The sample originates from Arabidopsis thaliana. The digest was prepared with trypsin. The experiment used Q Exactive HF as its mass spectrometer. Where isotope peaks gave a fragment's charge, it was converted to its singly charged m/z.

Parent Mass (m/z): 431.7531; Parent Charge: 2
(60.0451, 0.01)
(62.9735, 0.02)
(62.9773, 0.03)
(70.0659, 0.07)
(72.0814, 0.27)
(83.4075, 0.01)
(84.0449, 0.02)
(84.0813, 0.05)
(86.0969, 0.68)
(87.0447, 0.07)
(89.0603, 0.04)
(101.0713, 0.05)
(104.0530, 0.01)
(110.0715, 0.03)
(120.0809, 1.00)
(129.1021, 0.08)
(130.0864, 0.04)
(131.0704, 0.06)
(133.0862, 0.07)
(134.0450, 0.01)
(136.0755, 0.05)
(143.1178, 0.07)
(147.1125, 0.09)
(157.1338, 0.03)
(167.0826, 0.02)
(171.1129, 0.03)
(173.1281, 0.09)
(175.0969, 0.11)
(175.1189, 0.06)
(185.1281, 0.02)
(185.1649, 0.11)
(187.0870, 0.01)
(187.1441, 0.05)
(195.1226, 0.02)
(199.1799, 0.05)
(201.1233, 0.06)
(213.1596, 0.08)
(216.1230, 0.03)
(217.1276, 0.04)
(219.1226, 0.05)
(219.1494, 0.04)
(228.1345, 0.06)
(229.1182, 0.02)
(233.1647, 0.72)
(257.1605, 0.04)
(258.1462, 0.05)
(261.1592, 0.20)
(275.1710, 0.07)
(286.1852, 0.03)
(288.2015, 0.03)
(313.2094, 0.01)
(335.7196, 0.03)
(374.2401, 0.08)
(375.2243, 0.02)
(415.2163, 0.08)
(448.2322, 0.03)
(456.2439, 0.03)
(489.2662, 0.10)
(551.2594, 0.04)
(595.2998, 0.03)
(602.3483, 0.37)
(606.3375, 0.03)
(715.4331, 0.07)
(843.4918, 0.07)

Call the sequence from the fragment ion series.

From precursor m/z 431.7531 and charge 2+, the neutral mass comes to 861.492 Da.

From a start of water plus a proton (19.018), the y ions read from the C-terminal end:
y1 147.1125: +128.0947 = K
y2 275.1710: +128.0585 = Q
y? 602.3483: +327.1773 = a stretch of undetermined residues
y? 715.4331: +113.0848 = L/I
Delta (MH+ - last y): 147.07 = F

Reading the b ions from the N-terminus, with a proton (1.007) as the start:
b2 261.1592: +260.1519 = tentatively F + L/I, order unknown
b3 374.2401: +113.0809 = L/I
b4 489.2662: +115.0261 = D
Spacing between the final b ion and MH+ minus water: 355.22 = a stretch of undetermined residues

Between the cleavages of b 489.2662 and y 275.1710, by the precursor mass: 99.07 = V

With a calculated mass of 861.496 Da, FLIDVQK is the matched peptide. The ladders do not distinguish L from I.

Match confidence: 90%
Fragment annotation:
| m/z | ion |
|---|---|
| 72.0814 | immonium V |
| 84.0449 | immonium Q-17 |
| 84.0813 | immonium K-17 |
| 86.0969 | immonium L/I |
| 101.0713 | immonium Q |
| 120.0809 | immonium F |
| 129.1021 | y1-18 |
| 130.0864 | y1-17 |
| 147.1125 | y1 |
| 201.1233 | ID-28 internal |
| 228.1345 | VQ internal |
| 229.1182 | ID internal |
| 233.1647 | a2 |
| 257.1605 | y2-18 |
| 258.1462 | y2-17 |
| 261.1592 | b2 |
| 275.1710 | y2 |
| 374.2401 | b3 |
| 456.2439 | IDVQ internal |
| 489.2662 | b4 |
| 602.3483 | y5 |
| 715.4331 | y6 |